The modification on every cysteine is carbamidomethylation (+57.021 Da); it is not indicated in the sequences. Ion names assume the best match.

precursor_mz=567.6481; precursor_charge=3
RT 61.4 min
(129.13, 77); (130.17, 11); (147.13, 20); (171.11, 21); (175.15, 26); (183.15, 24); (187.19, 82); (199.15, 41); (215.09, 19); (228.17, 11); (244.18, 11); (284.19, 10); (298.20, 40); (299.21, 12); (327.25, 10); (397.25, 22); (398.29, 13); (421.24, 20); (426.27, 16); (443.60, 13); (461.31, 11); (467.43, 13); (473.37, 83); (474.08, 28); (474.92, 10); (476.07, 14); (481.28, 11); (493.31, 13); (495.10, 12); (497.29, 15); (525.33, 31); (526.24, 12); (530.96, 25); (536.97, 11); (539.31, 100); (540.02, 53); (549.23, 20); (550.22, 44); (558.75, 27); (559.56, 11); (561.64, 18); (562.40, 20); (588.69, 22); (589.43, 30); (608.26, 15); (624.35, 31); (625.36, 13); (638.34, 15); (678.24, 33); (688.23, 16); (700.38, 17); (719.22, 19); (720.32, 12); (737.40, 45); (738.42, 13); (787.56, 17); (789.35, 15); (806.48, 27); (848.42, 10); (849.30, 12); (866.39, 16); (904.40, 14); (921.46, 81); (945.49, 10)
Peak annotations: 175.15: y1, 228.17: b2, 327.25: b3, 426.27: b4, 493.31: y3, 525.33: b5, 526.24: b5 iso1, 539.31: y8++, 588.69: y9++, 608.26: y4, 624.35: b6, 625.36: b6 iso1, 638.34: y10++, 688.23: y11++, 737.40: y5, 738.42: y5 iso1, 848.42: y6-H2O, 866.39: y6
Candidate peptides:
  KVVVVVPNEEDW(+3.99)KR: 85%
Modifications: oxidation to kynurenine on W12 | Theoretical neutral mass: 1699.9257 Da | Mass error: -1.9 ppm | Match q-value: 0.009 | Source protein: Heterogeneous nuclear ribonucleoprotein U-like protein 2 (Hnrnpul2, Q00PI9) | Position in protein: 556-569 | Neutral mass: 1699.922 Da | Order not shown by the fragments: K1-V2, P7-N8, W12-K13

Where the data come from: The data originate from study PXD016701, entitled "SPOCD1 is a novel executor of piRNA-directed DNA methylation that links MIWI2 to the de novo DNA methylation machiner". The sample is from Mus musculus. The sample: material: foetal testis; time: embryonic day 16.5; genotype: wild type; treatment: benzonase; extract: anti-HA immunoprecipitation. Digestion: trypsin. Setup: Orbitrap Fusion Lumos, HCD. Fragment masses are of low resolution, good to about 0.5 m/z.